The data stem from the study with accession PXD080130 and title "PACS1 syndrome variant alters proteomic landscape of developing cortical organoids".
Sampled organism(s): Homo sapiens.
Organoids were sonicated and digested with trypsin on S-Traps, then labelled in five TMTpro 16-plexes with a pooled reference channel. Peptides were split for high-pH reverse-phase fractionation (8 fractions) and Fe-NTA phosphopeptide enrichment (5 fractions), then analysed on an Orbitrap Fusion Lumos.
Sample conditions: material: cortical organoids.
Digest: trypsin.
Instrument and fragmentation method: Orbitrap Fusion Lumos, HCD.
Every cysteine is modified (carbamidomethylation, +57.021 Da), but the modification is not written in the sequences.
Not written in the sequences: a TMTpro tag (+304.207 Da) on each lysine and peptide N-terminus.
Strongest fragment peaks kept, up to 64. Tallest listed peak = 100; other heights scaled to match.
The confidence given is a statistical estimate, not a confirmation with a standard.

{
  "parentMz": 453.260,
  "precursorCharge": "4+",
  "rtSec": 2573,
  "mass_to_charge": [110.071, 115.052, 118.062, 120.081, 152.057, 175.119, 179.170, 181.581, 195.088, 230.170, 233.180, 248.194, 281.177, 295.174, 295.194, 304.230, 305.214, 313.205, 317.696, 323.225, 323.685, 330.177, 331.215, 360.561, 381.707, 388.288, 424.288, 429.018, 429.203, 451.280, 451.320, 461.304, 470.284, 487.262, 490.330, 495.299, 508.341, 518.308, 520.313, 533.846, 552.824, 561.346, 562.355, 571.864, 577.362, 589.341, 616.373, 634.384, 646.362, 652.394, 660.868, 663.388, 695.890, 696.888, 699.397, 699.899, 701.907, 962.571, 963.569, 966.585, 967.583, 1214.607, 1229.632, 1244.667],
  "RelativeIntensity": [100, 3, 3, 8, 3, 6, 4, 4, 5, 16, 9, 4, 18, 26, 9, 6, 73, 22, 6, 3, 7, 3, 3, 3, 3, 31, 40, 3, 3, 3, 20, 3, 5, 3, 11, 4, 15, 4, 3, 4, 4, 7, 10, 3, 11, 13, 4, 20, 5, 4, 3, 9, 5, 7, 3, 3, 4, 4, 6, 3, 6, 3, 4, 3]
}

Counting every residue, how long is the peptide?
A total of 8 residues.

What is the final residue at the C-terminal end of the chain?
Lysine, symbol K.

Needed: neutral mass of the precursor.
With 1.00728 as the proton mass, (m/z − 1.00728) × 4 = 1809.011 Da.

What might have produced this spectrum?
FHGKGS[Phospho]GK [99%]

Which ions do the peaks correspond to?
imm. H = 110.071 | imm. F = 120.081 | int. HG = 195.088 | b2++ = 295.174 | tag ion = 305.214 | y4-H3PO4++ = 317.696 | b3++ = 323.685 | a1 = 424.288 | y1 = 451.320 | y2-H2O = 490.330 | y2 = 508.341 | y5-H3PO4++ = 533.846 | a2 = 561.346 | y6-H3PO4++ = 562.355 | y3-H3PO4 = 577.362 | b2 = 589.341 | y4-H3PO4 = 634.384 | b3 = 646.362

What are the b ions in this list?
b2 and b3.

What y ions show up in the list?
y1 and y2.